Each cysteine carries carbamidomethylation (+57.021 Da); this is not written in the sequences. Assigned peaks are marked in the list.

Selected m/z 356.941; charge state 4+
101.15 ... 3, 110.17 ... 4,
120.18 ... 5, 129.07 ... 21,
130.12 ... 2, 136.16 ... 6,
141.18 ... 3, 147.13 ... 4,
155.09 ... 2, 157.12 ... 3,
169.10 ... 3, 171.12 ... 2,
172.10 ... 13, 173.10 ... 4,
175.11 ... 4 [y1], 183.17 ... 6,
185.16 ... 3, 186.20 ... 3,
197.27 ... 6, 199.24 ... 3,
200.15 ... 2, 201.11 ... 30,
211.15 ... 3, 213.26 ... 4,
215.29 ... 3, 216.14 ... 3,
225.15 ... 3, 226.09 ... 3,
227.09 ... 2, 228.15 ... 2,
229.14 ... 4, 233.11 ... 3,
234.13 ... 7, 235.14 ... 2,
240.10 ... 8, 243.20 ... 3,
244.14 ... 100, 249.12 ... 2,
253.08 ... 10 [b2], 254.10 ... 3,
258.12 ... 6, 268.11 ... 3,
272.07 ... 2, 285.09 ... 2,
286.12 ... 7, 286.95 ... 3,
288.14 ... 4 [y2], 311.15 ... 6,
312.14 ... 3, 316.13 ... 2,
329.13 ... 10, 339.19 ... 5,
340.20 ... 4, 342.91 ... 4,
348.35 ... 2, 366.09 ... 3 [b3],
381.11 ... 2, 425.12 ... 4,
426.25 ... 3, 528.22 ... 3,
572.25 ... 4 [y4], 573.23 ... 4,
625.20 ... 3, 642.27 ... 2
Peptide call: DHINPYLFHLR
ID confidence: fairly confident, 90%
Modifications: none; Monoisotopic mass: 1423.7361 Da; Backbone bonds with an ion: 5 of 10; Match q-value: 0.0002; Protein match: Uncharacterized protein (SPN3US_0030, G5DEC3); Position in protein: 477-487; Order not shown by the fragments: D1-H2, N4-L7, F8-H9

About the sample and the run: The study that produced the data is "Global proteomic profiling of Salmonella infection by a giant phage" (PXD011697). The sample was obtained from Salmonella phage SPN3US. Sample details: material: cells; medium: M9CA medium with glucose. Protein cleavage by trypsin. For these measurements the instrument was Orbitrap Fusion Lumos. Fragment m/z values are accurate only to about 0.5.